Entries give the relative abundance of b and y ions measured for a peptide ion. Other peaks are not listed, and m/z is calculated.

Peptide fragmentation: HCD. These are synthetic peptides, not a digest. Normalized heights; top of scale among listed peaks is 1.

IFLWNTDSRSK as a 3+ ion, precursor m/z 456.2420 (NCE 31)
    147.113 <0.080> "y(1)"
    234.145 <0.040> "y(2)"
    239.143 <0.060> "y(4)^2"
    261.160 <0.500> "b(2)"
    347.180 <0.040> "y(6)^2"
    374.244 <0.030> "b(3)"
    390.246 <0.010> "y(3)"
    404.201 <0.110> "y(7)^2"
    477.278 <0.360> "y(4)"
    497.241 <0.680> "y(8)^2"
    553.783 <0.730> "y(9)^2"
    592.305 <0.230> "y(5)"
    627.317 <0.540> "y(10)^2"
    693.353 <0.420> "y(6)"
    807.396 <1.000> "y(7)"
    993.475 <0.420> "y(8)"
    1106.559 <0.020> "y(9)"

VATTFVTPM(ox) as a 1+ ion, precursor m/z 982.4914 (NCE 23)
    263.106 <0.829> "y(2)"
    364.154 <0.855> "y(3)"
    373.208 <0.039> "b(4)"
    463.222 <0.158> "y(4)"
    520.277 <0.303> "b(5)"
    610.291 <0.079> "y(5)"
    619.345 <0.355> "b(6)"
    711.338 <0.053> "y(6)"
    720.393 <1.000> "b(7)"
    812.386 <0.039> "y(7)"
    817.445 <0.039> "b(8)"

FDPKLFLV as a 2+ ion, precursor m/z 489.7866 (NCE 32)
    118.086 <0.500> "y(1)"
    231.170 <0.220> "y(2)"
    263.103 <0.620> "b(2)"
    358.739 <0.370> "y(6)^2"
    374.705 <0.020> "b(6)^2"
    378.239 <0.030> "y(3)"
    488.250 <0.050> "b(4)"
    491.323 <0.050> "y(4)"
    601.334 <0.230> "b(5)"
    619.418 <0.080> "y(5)"
    716.471 <1.000> "y(6)"
    748.403 <0.370> "b(6)"
    831.497 <0.050> "y(7)"
    861.487 <0.100> "b(7)"

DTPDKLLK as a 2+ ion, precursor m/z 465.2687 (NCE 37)
    147.113 <0.520> "y(1)"
    217.082 <0.340> "b(2)"
    260.197 <0.310> "y(2)"
    308.705 <0.010> "y(5)^2"
    357.231 <1.000> "y(6)^2"
    373.281 <0.300> "y(3)"
    407.755 <0.060> "y(7)^2"
    501.376 <0.410> "y(4)"
    616.403 <0.510> "y(5)"
    670.341 <0.040> "b(6)"
    713.456 <0.950> "y(6)"
    783.425 <0.010> "b(7)"

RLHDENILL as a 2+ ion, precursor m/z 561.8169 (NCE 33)
    132.102 <0.040> "y(1)"
    245.186 <0.140> "y(2)"
    261.643 <0.050> "b(4)^2"
    270.192 <0.020> "b(2)"
    326.164 <0.130> "b(5)^2"
    383.186 <1.000> "b(6)^2"
    407.251 <0.050> "b(3)"
    439.728 <0.230> "b(7)^2"
    496.270 <0.010> "b(8)^2"
    522.278 <0.090> "b(4)"
    651.321 <0.080> "b(5)"
    765.364 <0.770> "b(6)"
    878.448 <0.380> "b(7)"
    991.532 <0.060> "b(8)"

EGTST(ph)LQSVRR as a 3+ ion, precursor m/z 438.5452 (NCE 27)
    175.119 <0.150> "y(1)"
    187.071 <0.050> "b(2)"
    259.164 <0.230> "y(4)^2"
    288.119 <0.030> "b(3)"
    323.193 <0.570> "y(5)^2"
    379.735 <1.000> "y(6)^2"
    470.242 <0.120> "y(7)^2"
    513.758 <0.250> "y(8)^2"
    517.320 <0.050> "y(4)"
    564.282 <0.170> "y(9)^2"
    592.793 <0.220> "y(10)^2"

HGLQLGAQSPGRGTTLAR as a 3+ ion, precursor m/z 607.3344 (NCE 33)
    175.119 <0.120> "y(1)"
    195.088 <0.340> "b(2)"
    308.172 <0.120> "b(3)"
    436.230 <0.090> "b(4)"
    464.770 <0.030> "y(9)^2"
    508.286 <0.030> "y(10)^2"
    549.314 <0.060> "b(5)"
    572.315 <0.030> "y(11)^2"
    606.336 <0.030> "b(6)"
    607.834 <0.070> "y(12)^2"
    618.357 <0.030> "y(6)"
    636.344 <0.310> "y(13)^2"
    677.373 <0.020> "b(7)"
    692.886 <0.300> "y(14)^2"
    731.381 <0.020> "b(15)^2"
    756.916 <0.400> "y(15)^2"
    787.924 <0.020> "b(16)^2"
    805.432 <0.030> "b(8)"
    813.458 <0.470> "y(16)^2"
    823.442 <0.020> "b(17)^2"
    841.968 <1.000> "y(17)^2"
    892.464 <0.010> "b(9)"